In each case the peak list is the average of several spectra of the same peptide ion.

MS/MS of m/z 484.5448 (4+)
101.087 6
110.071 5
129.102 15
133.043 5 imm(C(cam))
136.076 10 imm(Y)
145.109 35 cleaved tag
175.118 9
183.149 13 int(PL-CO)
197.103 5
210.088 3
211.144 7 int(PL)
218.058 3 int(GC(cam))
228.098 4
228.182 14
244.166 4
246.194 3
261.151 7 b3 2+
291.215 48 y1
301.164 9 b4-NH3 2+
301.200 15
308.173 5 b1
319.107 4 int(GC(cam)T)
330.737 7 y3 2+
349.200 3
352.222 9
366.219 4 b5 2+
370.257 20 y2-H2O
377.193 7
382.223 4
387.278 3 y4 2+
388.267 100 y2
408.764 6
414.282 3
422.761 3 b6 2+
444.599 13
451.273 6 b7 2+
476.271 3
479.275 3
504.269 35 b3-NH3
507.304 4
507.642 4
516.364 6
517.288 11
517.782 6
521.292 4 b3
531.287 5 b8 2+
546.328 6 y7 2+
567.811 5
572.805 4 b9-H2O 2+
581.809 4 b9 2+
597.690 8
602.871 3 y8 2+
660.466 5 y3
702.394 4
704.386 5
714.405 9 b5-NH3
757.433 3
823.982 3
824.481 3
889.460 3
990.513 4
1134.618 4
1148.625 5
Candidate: (itraq4)-YGRPLLGC(cam)TIK(itraq4)PK(itraq4) (high)
Elemental formula: C80[13C]9H151N22[15N]3O20S; Share of listed intensity explained: 63%; Taxon: Arabidopsis thaliana; Order not fixed by the main ion series: G2-R3, P4-L5

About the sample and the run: Species: Arabidopsis thaliana. Precursors were fragmented using HCD.